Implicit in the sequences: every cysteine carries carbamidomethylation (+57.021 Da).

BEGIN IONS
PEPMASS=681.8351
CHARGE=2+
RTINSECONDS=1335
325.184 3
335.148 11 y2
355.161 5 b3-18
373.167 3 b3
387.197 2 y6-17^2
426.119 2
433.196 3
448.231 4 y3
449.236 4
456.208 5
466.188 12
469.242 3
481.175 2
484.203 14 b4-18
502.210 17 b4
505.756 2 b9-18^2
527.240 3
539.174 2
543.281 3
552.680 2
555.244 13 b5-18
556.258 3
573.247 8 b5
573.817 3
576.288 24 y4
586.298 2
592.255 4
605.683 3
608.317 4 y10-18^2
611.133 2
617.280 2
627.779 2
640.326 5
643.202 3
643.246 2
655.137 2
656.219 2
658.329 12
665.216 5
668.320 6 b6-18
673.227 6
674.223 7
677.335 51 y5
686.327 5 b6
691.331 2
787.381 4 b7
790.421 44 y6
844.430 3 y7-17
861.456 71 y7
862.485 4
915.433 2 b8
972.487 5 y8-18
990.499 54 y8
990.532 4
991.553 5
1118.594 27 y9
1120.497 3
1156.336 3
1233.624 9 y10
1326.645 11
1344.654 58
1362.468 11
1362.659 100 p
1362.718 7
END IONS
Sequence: EDKEALTQICR (0.99)
Modified residues: only the fixed ones
Monoisotopic mass: 1361.6609 Da
Backbone bonds with an ion: 9 of 10
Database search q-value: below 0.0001
Source protein: Complement component c3b, tandem duplicate 2 (LOC116065646, A0A8C9XMR8)
Order taken from the database: C10-R11

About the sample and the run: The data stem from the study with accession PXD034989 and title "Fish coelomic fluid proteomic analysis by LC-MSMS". Enzyme used for proteolysis: trypsin. The mass spectrometer was timsTOF Pro.